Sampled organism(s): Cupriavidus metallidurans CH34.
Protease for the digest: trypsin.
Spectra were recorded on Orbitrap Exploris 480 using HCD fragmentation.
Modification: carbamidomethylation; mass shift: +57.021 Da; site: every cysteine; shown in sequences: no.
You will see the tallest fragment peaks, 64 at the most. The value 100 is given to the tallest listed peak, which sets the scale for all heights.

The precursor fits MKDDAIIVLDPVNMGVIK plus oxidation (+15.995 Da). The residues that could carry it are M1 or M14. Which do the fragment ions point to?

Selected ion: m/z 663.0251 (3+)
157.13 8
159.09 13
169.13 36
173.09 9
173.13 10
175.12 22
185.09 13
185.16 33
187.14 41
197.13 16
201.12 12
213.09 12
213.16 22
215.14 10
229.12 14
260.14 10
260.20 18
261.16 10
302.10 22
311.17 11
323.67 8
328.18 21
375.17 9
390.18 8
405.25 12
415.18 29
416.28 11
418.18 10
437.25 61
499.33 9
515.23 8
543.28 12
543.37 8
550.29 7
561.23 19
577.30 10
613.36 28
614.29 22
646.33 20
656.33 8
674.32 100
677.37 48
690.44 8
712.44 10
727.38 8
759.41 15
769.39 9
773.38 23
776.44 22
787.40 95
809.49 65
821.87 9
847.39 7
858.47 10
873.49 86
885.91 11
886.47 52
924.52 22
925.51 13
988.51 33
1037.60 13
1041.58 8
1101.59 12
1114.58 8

The position is M14, as in MKDDAIIVLDPVNM[+15.9949]GVIK. The evidence from b6 at 674.32, b7 at 787.40 and y8 at 873.49 fits M14 and not M1.

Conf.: 99%
Fragment annotation:
169.13  int(PV-CO)
185.09  int(DP-CO)
185.16  int(IV-CO)
197.13  int(PV)
201.12  int(LD-CO)
213.09  int(DP)
213.16  int(IV)
229.12  int(LD)
260.14  b2
260.20  y2
302.10  int(DDA)
311.17  int(PVN)
328.18  int(VLD)
375.17  b3
405.25  y8-CH4SO²⁺
415.18  int(DDAI)
416.28  y4
418.18  int(VNM[+15.9949]G)
437.25  y8²⁺
561.23  b5
613.36  y6-CH4SO
674.32  b6
677.37  y6
759.41  y7-NH3
769.39  b7-H2O
776.44  y7
787.40  b7
809.49  y8-CH4SO
858.47  a8
873.49  y8
886.47  b8
924.52  y9-CH4SO
988.51  y9
1037.60  y10-CH4SO
1101.59  y10
1114.58  b10